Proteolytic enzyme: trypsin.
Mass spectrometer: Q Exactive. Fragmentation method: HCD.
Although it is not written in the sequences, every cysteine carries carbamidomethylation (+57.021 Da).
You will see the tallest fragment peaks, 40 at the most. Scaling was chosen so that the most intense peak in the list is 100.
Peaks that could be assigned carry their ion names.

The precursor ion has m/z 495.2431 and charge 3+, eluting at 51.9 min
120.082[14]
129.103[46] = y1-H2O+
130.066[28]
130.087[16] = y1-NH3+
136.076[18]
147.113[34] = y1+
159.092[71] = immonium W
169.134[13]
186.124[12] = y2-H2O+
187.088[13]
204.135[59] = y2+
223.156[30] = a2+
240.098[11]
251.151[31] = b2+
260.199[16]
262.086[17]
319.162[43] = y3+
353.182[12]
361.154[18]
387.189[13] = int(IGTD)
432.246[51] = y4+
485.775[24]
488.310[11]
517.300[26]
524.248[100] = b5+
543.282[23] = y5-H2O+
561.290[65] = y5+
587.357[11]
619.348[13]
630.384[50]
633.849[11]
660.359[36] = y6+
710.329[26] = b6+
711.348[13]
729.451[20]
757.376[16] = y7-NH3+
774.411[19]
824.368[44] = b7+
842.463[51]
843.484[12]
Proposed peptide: HIGTDWNVEIDGK
Posterior probability: 99%
Other possibilities: n/a
Mods: none; Formula: C65H98N18O22; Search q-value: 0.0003; Neutral mass: 1482.707 Da
Probably mixed in: M[+15.9949]NVLADALK [z=2] - 260.199 is y2+ | 262.086 is b2+ | 361.154 is b3+ | 517.300 is y5+ | 630.384 is y6+ | 729.451 is y7+